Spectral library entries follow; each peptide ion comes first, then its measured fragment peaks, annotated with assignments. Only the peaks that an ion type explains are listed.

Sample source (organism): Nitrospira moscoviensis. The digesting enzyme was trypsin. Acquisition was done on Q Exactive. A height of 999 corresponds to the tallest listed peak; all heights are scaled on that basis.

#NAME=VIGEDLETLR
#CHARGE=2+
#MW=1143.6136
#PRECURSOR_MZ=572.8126
84.045 <109> Imm-E-H2O
86.097 <999> Imm-L/I
88.040 <43> Imm-D
102.055 <56> Imm-E
143.117 <68> int. IG-CO
171.112 <57> int. IG
175.118 <216> y1
185.164 <437> a2
197.128 <70> int. TL-H2O
201.123 <72> int. DL-CO
213.159 <73> b2
215.138 <51> int. TL
217.081 <144> int. ED-CO
229.118 <66> int. DL
245.076 <73> int. ED
270.179 <28> b3
288.202 <47> y2
389.252 <35> y3
518.291 <30> y4
631.374 <103> y5
932.465 <343> y8
1045.542 <37> y9
Estimated confidence: 0.99